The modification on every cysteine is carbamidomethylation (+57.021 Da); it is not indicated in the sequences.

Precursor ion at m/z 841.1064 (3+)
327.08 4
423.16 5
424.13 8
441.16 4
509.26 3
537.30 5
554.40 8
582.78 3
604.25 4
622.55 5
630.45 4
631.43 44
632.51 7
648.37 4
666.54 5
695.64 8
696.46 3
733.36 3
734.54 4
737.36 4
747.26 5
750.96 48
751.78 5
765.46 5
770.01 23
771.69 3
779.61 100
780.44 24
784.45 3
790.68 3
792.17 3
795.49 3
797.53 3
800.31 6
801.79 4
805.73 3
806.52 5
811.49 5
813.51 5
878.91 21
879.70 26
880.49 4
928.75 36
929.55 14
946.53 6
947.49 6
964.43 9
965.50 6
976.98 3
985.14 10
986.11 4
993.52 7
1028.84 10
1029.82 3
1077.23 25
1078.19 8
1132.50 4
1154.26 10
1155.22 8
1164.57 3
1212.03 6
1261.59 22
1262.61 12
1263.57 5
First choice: VDGPPSLVAQPAKPPNESTGFGTVR (confident, 99%)
PTMs: none
Theoretical neutral mass: 2520.2973 Da
Mass error: +0.0 ppm
Explained intensity: 64%
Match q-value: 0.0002
From protein: Uncharacterized protein (TCDM_10404, V5D3A1)
Neutral mass: 2520.297 Da
Annotated peaks:
y12++	631.43
b7-H2O+	648.37
b7+	666.54
y13++	695.64
y7+	737.36
y22+++	750.96
b8+	765.46
y23+++	770.01
y15++	779.61
y8-H2O+	806.52
y17++	878.91
y18++	928.75
b10-H2O+	946.53
b10+	964.43
b10+ M+1	965.50
y19++	985.14
y20++	1028.84
y21++	1077.23
b12+	1132.50
y23++	1154.26
y11+	1164.57
y12+	1261.59
y12+ M+1	1262.61

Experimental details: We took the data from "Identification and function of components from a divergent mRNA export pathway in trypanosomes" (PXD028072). Sampled organism(s): Trypanosoma cruzi Dm28c. The digestion used trypsin. The mass spectrometer used for acquisition was LTQ Orbitrap XL ETD. Low-resolution MS/MS; allow 0.5 m/z on fragment masses.